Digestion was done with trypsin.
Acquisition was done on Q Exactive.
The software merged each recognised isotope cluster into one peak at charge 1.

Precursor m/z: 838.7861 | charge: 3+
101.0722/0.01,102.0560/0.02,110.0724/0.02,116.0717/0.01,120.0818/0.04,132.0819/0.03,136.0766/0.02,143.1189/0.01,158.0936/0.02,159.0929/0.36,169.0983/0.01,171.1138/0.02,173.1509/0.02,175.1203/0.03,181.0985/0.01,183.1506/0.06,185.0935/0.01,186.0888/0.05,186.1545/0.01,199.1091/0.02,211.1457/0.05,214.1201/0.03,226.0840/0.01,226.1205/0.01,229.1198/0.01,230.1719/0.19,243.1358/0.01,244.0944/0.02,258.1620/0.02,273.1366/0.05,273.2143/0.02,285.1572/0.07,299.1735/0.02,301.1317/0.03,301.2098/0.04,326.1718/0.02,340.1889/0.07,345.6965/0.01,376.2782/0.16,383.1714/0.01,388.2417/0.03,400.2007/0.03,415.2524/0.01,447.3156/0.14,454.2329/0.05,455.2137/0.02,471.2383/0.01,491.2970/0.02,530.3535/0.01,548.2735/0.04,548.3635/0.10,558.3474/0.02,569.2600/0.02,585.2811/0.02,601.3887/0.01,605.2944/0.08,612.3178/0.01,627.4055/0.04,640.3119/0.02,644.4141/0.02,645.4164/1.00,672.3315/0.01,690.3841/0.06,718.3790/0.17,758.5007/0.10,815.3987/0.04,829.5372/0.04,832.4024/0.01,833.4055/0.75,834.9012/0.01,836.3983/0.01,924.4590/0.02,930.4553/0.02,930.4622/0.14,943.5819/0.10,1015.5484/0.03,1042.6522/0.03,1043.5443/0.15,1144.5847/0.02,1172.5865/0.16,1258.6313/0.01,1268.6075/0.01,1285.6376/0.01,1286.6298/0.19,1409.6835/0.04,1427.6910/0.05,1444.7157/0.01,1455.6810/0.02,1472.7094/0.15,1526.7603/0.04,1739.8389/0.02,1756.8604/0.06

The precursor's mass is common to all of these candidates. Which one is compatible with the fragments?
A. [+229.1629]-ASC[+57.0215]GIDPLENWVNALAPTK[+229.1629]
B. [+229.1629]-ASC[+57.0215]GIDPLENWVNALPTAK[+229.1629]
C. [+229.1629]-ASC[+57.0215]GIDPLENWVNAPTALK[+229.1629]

B: [+229.1629]-ASC[+57.0215]GIDPLENWVNALPTAK[+229.1629]. The b and y ions that match come to 18 for A, 20 for B and 17 for C.

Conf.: 99%
Fragment ions: 102.0560 (imm E), 143.1189 (GI-28 internal), 158.0936 (NA-28 internal), 159.0929 (imm W), 171.1138 (GI internal), 181.0985 (PT-18 internal), 183.1506 (PL-28 internal), 186.0888 (NA internal), 199.1091 (PT internal), 211.1457 (PL internal), 214.1201 (VN internal), 226.0840 (EN-18 internal), 229.1198 (ID internal), 230.1719 (cleaved tag), 243.1358 (LE internal), 244.0944 (EN internal), 273.1366 (NW-28 internal), 273.2143 (a1), 285.1572 (VNA internal), 299.1735 (NAL internal), 301.1317 (NW internal), 301.2098 (b1), 326.1718 (IDP internal), 340.1889 (PLE internal), 376.2782 (y1), 388.2417 (b2), 400.2007 (NWV internal), 447.3156 (y2), 454.2329 (PLEN internal), 455.2137 (DPLE internal), 471.2383 (WVNA internal), 530.3535 (y3-18), 548.2735 (b3), 548.3635 (y3), 605.2944 (b4), 627.4055 (y4-18), 640.3119 (PLENW internal), 645.4164 (y4), 690.3841 (a5), 718.3790 (b5), 758.5007 (y5), 815.3987 (b6-18), 829.5372 (y6), 833.4055 (b6), 930.4553 (b7), 943.5819 (y7), 1015.5484 (a8), 1042.6522 (y8), 1043.5443 (b8), 1144.5847 (a9), 1172.5865 (b9), 1258.6313 (a10), 1286.6298 (b10), 1444.7157 (a11), 1455.6810 (b11-17), 1472.7094 (b11), 1739.8389 (b14-17), 1756.8604 (b14)